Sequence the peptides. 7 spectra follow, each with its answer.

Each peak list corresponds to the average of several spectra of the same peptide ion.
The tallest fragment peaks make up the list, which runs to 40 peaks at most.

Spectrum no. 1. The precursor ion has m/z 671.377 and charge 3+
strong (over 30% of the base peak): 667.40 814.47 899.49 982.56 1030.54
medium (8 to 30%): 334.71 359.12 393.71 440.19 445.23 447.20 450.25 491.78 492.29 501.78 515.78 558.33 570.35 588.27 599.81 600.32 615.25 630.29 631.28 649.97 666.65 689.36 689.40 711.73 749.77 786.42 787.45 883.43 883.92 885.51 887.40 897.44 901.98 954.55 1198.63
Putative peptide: LPPHLLGGNMPAFPAAAPLK
How sure: probable, 90%
Formula: C95H150N24O22S
Bond coverage: 7 of 19
Interpreted peaks: MPAF internal = 447.20, b9^2+ = 450.25, y10^2+ = 491.78, y10^2+ iso1 = 492.29, b10^2+ = 515.78, b5 = 558.33, y6 = 570.35, b12^2+ = 599.81, b12^2+ iso1 = 600.32, y7 = 667.40, y8 = 814.47, y9 = 885.51, b9 = 899.49, y10 = 982.56, b10 = 1030.54, b12 = 1198.63

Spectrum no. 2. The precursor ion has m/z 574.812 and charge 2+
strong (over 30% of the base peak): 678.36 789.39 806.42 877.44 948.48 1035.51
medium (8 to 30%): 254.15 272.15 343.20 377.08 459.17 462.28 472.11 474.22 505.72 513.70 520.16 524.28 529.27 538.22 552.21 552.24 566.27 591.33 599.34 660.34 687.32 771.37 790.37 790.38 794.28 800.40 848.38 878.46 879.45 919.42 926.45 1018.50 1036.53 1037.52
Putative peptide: LSAAQSEITTK
How sure: secure, 99%
Formula: C48H85N13O19
Bond coverage: 8 of 10
Interpreted peaks: b3-18 = 254.15, b3 = 272.15, b4 = 343.20, y4 = 462.28, y5 = 591.33, y6-18 = 660.34, y6 = 678.36, b7 = 687.32, y7-17 = 789.39, y7-17 iso1 = 790.38, b8 = 800.40, y7 = 806.42, y8 = 877.44, y8 iso1 = 878.46, y8 iso2 = 879.45, y9 = 948.48, y10-17 = 1018.50, y10 = 1035.51, y10 iso1 = 1036.53, y10 iso2 = 1037.52

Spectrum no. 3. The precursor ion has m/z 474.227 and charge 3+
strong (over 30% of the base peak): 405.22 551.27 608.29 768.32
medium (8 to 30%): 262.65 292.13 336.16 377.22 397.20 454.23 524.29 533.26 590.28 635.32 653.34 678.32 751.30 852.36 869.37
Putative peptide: PGHLFTC[+57.0215]GPGSYK
How sure: secure, 99%
Formula: C64H93N17O18S
Bond coverage: 8 of 12
Interpreted peaks: b3 = 292.13, a4 = 377.22, y3 = 397.20, b4 = 405.22, y4 = 454.23, y5-18 = 533.26, y5 = 551.27, y6-18 = 590.28, y6 = 608.29, b6-18 = 635.32, b6 = 653.34, y7-17 = 751.30, y7 = 768.32, b8-18 = 852.36, y8 = 869.37

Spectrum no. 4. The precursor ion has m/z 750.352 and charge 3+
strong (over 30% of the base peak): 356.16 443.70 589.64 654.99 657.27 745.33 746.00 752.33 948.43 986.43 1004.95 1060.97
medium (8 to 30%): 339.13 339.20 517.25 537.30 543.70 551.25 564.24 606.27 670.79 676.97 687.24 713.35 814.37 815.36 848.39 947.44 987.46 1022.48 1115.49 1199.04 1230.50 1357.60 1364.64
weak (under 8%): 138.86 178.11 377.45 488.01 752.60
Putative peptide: PGSNPTPQIQNETAAHEENSK
How sure: probable, 90%
Formula: C92H145N29O37
Bond coverage: 8 of 20
Interpreted peaks: b4-17 = 339.13, PQI internal = 339.20, b4 = 356.16, PTPQI internal = 537.30, y5 = 606.27, y12-17^2+ = 670.79, y7 = 814.37, y15^2+ = 848.39, y17^2+ = 947.44, y9 = 986.43, y10 = 1115.49, y12 = 1357.60, b13 = 1364.64

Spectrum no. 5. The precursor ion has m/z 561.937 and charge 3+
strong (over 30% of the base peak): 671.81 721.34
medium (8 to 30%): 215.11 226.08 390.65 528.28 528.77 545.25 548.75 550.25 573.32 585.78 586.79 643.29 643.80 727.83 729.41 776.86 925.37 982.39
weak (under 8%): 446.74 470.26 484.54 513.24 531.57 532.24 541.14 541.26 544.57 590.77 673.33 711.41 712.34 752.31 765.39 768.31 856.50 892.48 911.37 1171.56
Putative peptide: NQVGDN[+0.9840]YYRPDLTK
How sure: secure, 99%
Formula: C73H110N20O26
Bond coverage: 8 of 13
Interpreted peaks: a2 = 215.11, b2-17 = 226.08, y7^2+ = 446.74, y8^2+ = 528.28, y8^2+ iso1 = 528.77, YRPD internal = 532.24, y5 = 573.32, y9^2+ = 585.78, y10^2+ = 643.29, y10^2+ iso1 = 643.80, y11^2+ = 671.81, y6-18 = 711.41, y12-18^2+ = 712.34, y12^2+ = 721.34, y6 = 729.41, y13-17^2+ = 776.86, y7 = 892.48

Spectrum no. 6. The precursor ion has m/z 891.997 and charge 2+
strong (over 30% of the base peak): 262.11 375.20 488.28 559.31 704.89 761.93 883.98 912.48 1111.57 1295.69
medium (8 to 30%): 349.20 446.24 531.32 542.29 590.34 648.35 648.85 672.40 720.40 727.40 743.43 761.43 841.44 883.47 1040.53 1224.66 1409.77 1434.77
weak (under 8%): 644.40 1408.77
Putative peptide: NFIIAIAQANHQITTK
How sure: secure, 99%
Formula: C80H131N23O23
Bond coverage: 11 of 15
Interpreted peaks: b2 = 262.11, y3 = 349.20, b3 = 375.20, b4 = 488.28, a5 = 531.32, b5-17 = 542.29, b5 = 559.31, y5 = 590.34, a6 = 644.40, y12^2+ = 648.35, y12^2+ iso1 = 648.85, b6 = 672.40, y13^2+ = 704.89, y6 = 727.40, b7 = 743.43, y14^2+ = 761.43, y14^2+ iso1 = 761.93, y7 = 841.44, parent-17^2+ = 883.47, parent-17^2+ iso1 = 883.98, y8 = 912.48, y9 = 1040.53, y10 = 1111.57, y11 = 1224.66, y12 = 1295.69, y13 = 1408.77, b13 = 1434.77

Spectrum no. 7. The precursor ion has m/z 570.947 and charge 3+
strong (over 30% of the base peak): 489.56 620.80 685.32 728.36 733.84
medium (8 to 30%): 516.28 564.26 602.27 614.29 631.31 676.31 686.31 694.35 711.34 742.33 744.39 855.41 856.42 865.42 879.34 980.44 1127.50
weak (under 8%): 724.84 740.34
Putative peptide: MLPELFDHPDQNVR
How sure: secure, 99%
Formula: C75H115N21O23S
Bond coverage: 9 of 13
Interpreted peaks: y12^3+ = 489.56, y4 = 516.28, y9^2+ = 564.26, PELFD internal = 602.27, y5-17 = 614.29, y10^2+ = 620.80, y5 = 631.31, y11-18^2+ = 676.31, y11^2+ = 685.32, y6-17 = 711.34, y12-18^2+ = 724.84, y6 = 728.36, y12^2+ = 733.84, y7 = 865.42, y8 = 980.44, y9 = 1127.50

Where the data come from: Sample organism: Zea mays. Spectra were acquired by CID fragmentation.